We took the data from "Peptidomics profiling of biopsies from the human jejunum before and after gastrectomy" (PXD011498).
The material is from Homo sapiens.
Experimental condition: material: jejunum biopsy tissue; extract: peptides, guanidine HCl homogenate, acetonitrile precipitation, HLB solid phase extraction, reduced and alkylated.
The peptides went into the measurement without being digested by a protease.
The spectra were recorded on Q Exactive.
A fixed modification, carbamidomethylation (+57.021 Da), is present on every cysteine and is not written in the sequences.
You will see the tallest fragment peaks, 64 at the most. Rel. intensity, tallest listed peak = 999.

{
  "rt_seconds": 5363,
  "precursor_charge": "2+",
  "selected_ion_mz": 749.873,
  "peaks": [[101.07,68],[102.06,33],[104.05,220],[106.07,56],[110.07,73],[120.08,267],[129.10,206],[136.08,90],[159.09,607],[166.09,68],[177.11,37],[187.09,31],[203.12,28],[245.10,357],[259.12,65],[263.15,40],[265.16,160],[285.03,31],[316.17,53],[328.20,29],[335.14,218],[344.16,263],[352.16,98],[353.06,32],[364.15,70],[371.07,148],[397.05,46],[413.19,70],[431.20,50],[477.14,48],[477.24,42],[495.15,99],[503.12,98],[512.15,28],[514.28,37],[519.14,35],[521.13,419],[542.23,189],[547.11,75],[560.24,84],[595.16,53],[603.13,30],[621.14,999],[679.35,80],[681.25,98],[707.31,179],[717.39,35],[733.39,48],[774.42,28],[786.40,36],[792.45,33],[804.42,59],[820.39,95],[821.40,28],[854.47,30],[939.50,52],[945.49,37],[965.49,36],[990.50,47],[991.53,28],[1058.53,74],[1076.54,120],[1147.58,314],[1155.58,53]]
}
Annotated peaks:
166.09 → y1 +F
352.16 → y2 +W
679.35 → y5 +KQA
792.45 → y6 +L
1155.58 → y9 +SEF
245.10 → b2 +[+42.0106]-AM
344.16 → b3 +V
431.20 → b4 +S
560.24 → b5 +E
707.31 → b6 +F
820.39 → b7 +L
1076.54 → b9 +KQ
1147.58 → b10 +A
413.19 → b4-H2O
542.23 → b5-H2O
1058.53 → b9-H2O
316.17 → a3
328.20 → internal KQA
364.15 → internal SEF
477.24 → internal SEFL
514.28 → internal KQAW
101.07 → imm. Q
102.06 → imm. E
104.05 → imm. M
120.08 → imm. F
159.09 → imm. W
Likeliest peptide: [+42.0106]-AMVSEFLKQAWF
Conf.: 99%
Other candidates: none in contention
Cleavages seen: 9 of 11 | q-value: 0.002 | Organism: Homo sapiens | Order taken from the database: A1-M2, K8-Q9